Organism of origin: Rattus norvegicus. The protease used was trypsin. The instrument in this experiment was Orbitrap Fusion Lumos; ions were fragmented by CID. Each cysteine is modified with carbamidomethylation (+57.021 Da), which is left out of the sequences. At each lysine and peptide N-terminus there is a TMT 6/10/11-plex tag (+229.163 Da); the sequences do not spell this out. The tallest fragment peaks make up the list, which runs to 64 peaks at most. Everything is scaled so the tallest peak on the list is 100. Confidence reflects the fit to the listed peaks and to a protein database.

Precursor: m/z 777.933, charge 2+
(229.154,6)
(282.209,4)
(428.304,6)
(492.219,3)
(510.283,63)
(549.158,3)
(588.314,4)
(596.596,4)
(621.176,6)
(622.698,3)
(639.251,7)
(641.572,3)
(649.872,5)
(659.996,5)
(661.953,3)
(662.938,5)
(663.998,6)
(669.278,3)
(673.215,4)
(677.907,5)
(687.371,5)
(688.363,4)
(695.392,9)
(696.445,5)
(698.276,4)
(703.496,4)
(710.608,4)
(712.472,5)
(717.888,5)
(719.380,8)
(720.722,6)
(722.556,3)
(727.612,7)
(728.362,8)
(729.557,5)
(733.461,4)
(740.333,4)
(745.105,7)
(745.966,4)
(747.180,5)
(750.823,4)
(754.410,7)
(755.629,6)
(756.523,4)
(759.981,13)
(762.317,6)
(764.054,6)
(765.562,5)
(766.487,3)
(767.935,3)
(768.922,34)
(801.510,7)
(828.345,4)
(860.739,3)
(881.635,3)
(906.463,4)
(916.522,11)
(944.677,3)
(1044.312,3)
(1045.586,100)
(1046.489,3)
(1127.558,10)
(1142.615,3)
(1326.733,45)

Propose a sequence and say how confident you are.
  VVPYLDEPPSPL (0.98)

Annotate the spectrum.
- 229.154: y2
- 510.283: y5
- 1127.558: y10
- 428.304: b2
- 801.510: b5
- 916.522: b6
- 1045.586: b7
- 1142.615: b8
- 1326.733: b10
- 768.922: prec-H2O++

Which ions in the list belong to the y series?
y2, y5 and y10.

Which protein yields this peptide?
Bifunctional peptidase and (3S)-lysyl hydroxylase JMJD7 (Jmjd7, D3ZZV5), residues 28 to 39.

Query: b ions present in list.
b2, b5, b6, b7, b8 and b10.